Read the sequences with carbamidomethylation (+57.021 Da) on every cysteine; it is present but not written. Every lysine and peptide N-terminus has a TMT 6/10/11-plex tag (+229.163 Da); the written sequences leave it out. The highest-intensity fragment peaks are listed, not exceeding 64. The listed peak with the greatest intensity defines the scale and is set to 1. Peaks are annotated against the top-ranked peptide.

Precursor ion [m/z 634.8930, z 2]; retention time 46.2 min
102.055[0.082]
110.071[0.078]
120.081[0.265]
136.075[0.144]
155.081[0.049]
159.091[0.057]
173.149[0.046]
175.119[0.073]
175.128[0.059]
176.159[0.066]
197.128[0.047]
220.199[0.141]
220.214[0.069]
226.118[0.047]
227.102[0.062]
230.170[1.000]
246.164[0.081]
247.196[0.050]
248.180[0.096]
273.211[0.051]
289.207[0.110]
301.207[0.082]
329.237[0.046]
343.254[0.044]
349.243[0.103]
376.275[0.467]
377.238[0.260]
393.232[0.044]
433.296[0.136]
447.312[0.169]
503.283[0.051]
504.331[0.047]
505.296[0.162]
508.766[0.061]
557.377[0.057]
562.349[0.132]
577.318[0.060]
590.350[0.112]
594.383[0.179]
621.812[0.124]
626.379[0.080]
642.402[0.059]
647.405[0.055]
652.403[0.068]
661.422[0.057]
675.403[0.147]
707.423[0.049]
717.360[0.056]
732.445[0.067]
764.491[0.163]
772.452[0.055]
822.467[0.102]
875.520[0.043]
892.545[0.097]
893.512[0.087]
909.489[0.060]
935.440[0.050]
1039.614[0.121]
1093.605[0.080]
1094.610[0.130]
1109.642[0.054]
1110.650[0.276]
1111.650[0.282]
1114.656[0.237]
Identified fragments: 376.275 [y1], 447.312 [y2], 594.383 [y3], 764.491 [y5], 892.545 [y6], 377.238 [b1], 505.296 [b2], 675.403 [b4], 822.467 [b5], 893.512 [b6], 875.520 [y6-NH3], 349.243 [a1], 647.405 [a4], 626.379 [precursor-NH3++], 120.081 [F immonium], 230.170 [intact tag]
ID: FQGLFAK (probable)
Formula: C56[13C]8H99N11[15N]2O13
Calculated monoisotopic mass: 1267.7694 Da
Backbone bonds with an ion: 5 of 6
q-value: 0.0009
Source protein: Glycolate oxidase iron-sulfur subunit (DQK91_10495, A0A6P1ZFR7)
Position in protein: 133-139
Taxon: Oceanidesulfovibrio marinus
Observed mass: 1267.771 Da

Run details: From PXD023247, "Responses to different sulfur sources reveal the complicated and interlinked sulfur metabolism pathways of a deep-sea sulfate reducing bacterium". Species: Oceanidesulfovibrio marinus. Cells lysed by sonication in 8 M urea; reduced, alkylated, trypsin digested; TMT labelled, pooled; high-pH reverse-phase fractionation; nanoLC-MS/MS on Q Exactive Plus, NSI positive mode, data-dependent acquisition. Conditions of this sample: run type: fraction series; strain: CS1; material: cells. Protein digestion was performed with trypsin. The measurements used Q Exactive Plus as the mass spectrometer and HCD for fragmentation.